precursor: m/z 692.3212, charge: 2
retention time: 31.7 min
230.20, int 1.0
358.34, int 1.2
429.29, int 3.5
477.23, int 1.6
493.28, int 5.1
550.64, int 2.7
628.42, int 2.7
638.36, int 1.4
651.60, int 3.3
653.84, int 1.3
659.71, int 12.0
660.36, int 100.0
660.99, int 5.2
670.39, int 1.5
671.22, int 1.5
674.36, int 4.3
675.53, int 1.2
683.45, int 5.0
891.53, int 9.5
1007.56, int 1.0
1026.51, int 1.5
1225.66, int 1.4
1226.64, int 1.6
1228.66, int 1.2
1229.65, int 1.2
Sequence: [+229.1629]-QTWMDNM[+15.9949]GR (prob. 0.85); or [+229.1629]-QTWM[+15.9949]DNMGR (prob. 0.05)
The site of the modification is ambiguous.
Modifications: a TMT 6/10/11-plex tag on the N-terminus and oxidation on M7; Formula: C54[13C]4H91N16[15N]O18S2; Mass error: +0.3 ppm; Cleavages seen: 2 of 8; Species: Homo sapiens; Precursor neutral mass: 1382.628 Da
Fragment assignments under the best match: 493.28 y4 | 358.34 b1 | 891.53 b5 | 628.42 b3-NH3 | 683.45 precursor-H2O^2+

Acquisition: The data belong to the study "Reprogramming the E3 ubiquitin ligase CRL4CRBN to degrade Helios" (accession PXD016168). The biological source of the sample is Homo sapiens. Experimental condition: run type: fraction series; strain: Jurkat; material: cells; health: T-cell acute lymphoblastic leukemia cell line; time: 4 hours; tmt channels: vehicle (DMSO) x3, ALV1 1 µM, ALV2 1 µM; fraction: 12. Protease for the digest: trypsin. Acquisition: CID on Orbitrap Fusion Lumos. Expect fragment mass errors of up to 0.5 m/z.